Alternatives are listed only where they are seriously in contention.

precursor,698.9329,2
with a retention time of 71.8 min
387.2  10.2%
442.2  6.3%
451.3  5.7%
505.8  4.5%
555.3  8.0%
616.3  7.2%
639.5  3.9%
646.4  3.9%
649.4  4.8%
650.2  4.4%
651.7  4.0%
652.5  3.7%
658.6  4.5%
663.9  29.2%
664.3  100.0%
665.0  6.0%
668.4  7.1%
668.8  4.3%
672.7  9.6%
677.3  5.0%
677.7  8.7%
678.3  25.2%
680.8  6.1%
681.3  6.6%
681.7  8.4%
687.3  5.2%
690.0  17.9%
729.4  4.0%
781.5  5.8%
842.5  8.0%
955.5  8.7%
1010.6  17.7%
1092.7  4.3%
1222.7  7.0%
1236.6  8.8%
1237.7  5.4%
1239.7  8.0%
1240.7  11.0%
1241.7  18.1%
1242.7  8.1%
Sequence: [+304.2071]-HLLLGGDVLR 0.99
Modifications: a TMTpro tag on the N-terminus; Calculated monoisotopic mass: 1395.8523 Da; Precursor mass error: -0.7 ppm; Explained intensity: 26%; Cleavages seen: 6 of 9; Taxon: Streptomyces formicae; Observed mass: 1395.851 Da; Order taken from the database: G5-D7, V8-L9
Peak identities: y3 387.2; b1 442.2; b7(2+) 505.8; b2 555.3; y6 616.3; b3 668.4; precursor-H2O(2+) 690.0; y7 729.4; b4 781.5; y8 842.5; y9 955.5; b7 1010.6; b9 1222.7

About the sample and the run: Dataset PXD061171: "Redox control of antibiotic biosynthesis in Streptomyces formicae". Sample origin: Streptomyces formicae. Sample conditions: material: whole-cell biomass; medium: SFM agar; time: 5 days growth. The digestion used trypsin. Instrument: Orbitrap Eclipse; fragmentation: CID. MS2 resolution: low (0.5 m/z tolerance).